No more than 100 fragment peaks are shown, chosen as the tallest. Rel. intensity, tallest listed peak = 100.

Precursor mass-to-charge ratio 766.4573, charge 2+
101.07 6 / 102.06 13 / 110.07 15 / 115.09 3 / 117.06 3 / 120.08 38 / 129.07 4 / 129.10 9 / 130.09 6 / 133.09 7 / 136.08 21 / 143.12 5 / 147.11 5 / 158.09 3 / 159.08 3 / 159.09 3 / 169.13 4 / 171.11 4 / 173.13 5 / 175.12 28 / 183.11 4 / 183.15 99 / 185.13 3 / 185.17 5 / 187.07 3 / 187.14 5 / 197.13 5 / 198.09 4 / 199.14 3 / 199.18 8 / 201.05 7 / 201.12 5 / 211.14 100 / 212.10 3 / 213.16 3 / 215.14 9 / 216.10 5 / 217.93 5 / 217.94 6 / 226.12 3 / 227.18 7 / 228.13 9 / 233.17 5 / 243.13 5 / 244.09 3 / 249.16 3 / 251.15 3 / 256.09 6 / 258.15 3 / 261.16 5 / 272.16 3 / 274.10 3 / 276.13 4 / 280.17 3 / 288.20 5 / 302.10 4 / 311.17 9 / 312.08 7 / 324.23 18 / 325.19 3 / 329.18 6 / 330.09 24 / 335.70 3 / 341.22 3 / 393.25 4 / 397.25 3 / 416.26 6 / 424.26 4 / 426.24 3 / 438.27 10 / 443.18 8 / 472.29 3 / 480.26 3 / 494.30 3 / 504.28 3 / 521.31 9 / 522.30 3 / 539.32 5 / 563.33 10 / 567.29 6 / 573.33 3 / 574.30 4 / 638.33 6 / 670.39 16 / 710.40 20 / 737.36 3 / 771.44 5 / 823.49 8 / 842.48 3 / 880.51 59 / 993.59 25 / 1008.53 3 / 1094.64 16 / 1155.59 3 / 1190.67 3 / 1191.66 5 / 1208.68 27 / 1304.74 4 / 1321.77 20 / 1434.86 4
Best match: PLLNTLGLFFQIR
ID confidence: 0.99
Close rivals: none found
Modifications: none
Elemental formula: C74H118N18O17
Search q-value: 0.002
Protein: Geranylgeranyl pyrophosphate synthase (GGPS1, O95749)
Position in protein: 175-187
Measured neutral mass: 1530.900 Da
Stretches of unproven order: none
Ions assigned:
* 211.14 = b2
* 183.15 = a2
* 880.51 = y7
* 120.08 = immonium F
* 175.12 = y1
* 1208.68 = y10
* 993.59 = y8
* 1321.77 = y11
* 710.40 = y5
* 324.23 = b3
* 1094.64 = y9
* 563.33 = y4
* 438.27 = b4
* 311.17 = LNT-H2O internal
* 521.31 = b5-H2O
* 215.14 = TL internal
* 228.13 = LN internal
* 823.49 = y6
* 199.18 = LL-CO internal
* 227.18 = LL internal
* 101.07 = immonium Q
* 329.18 = LNT internal
* 416.26 = y3
* 539.32 = b5
* 288.20 = y2
* 197.13 = TL-H2O internal
* 216.10 = NT internal
* 261.16 = LF internal
* 143.12 = LG-CO internal
* 187.14 = TL-CO internal
* 1191.66 = y10-NH3
* 233.17 = LF-CO internal
* 1434.86 = y12
* 276.13 = FQ internal
* 1304.74 = y11-NH3
* 198.09 = NT-H2O internal
* 171.11 = LG internal
* 1190.67 = y10-H2O
* 341.22 = LLN internal
* 272.16 = TLG internal
* 522.30 = b5-NH3
* 158.09 = y1-NH3

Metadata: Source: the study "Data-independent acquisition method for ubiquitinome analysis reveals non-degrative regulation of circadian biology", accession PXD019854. Derived from Homo sapiens. Sample conditions: strain: U2OS; material: cells; treatment: MG132 (proteasome inhibitor); dose: 10 µM; time: 4 h; medium: DMEM with 10% fetal bovine serum; extract: diGly (K-ε-GG) antibody enrichment; fraction: pool P1. Digestion was done with trypsin. Fragmentation was carried out by HCD, with Q Exactive as the instrument.